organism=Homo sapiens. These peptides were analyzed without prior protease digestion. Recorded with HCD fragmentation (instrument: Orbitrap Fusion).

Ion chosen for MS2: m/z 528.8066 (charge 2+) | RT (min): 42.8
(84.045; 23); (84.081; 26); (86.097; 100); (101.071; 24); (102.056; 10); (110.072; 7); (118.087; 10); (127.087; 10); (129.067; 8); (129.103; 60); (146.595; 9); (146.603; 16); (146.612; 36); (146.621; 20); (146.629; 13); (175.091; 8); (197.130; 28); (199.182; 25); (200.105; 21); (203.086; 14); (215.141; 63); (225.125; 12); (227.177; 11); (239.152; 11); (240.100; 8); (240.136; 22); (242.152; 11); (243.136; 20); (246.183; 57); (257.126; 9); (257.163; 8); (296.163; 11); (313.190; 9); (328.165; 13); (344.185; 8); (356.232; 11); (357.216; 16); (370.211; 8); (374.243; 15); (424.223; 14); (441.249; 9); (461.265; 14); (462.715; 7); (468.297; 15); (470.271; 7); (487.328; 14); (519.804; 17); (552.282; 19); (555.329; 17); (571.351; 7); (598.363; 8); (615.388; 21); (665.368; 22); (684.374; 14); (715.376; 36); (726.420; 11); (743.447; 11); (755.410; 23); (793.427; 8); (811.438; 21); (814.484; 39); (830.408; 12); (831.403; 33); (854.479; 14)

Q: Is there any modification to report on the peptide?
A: Negative.

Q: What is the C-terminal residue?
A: Valine (V)

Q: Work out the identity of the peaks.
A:
- 84.05: immonium E-H2O
- 84.08: immonium K-NH3
- 86.10: immonium L/I
- 101.07: immonium Q
- 102.06: a1
- 118.09: y1
- 200.11: internal-AQ
- 215.14: a2
- 225.13: b2-H2O
- 242.15: internal-QI
- 243.14: b2
- 246.18: y2
- 257.13: internal-QQ
- 257.16: internal-QK
- 296.16: b3-H2O
- 313.19: internal-LAQ
- 328.17: internal-AQQ
- 356.23: y3-H2O
- 357.22: y3-NH3
- 370.21: internal-QQI
- 374.24: y3
- 424.22: b4-H2O
- 441.25: internal-LAQQ
- 461.27: b8-H2O^2
- 470.27: b8^2
- 487.33: y4
- 519.80: p-H2O^2
- 552.28: b5-H2O
- 598.36: y5-NH3
- 615.39: y5
- 665.37: b6-H2O
- 726.42: y6-NH3
- 743.45: y6
- 793.43: b7-H2O
- 811.44: b7
- 814.48: y7

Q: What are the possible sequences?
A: ELAQQIQKV
Conf.: 99%
Alternatives: none

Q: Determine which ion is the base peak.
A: The ion at m/z 86.097 is immonium L/I, corresponding to the immonium ion of leucine or isoleucine.